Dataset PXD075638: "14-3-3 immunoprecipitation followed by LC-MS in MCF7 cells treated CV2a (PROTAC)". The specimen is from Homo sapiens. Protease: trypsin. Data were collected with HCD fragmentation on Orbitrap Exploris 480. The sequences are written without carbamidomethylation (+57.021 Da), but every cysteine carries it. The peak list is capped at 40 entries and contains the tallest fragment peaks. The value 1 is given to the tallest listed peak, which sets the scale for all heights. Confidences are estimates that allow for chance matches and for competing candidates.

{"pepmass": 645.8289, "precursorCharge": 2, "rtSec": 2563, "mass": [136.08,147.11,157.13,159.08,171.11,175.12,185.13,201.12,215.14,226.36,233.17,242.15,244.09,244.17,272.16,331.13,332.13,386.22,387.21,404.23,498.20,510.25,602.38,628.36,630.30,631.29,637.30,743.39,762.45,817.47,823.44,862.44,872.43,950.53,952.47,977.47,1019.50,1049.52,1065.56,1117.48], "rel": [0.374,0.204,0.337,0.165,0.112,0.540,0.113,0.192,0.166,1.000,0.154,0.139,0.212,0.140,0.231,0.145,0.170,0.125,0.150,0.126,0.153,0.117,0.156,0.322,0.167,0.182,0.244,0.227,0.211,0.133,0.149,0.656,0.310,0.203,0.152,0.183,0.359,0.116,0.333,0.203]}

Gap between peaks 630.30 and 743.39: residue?
Gap 113.09: leucine or isoleucine (L/I), residue mass 113.08.

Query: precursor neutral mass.
Taking the proton mass 1.00728 off the m/z and then multiplying by 2 gives 1289.643 Da.

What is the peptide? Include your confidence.
  TGLFELSQHMK | 99%

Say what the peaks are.
  1019.50 y8
  872.43 y7
  272.16 b3
  743.39 y6
  147.11 y1
  630.30 y5
  159.08 b2
  244.17 a3
  510.25 y8(2+)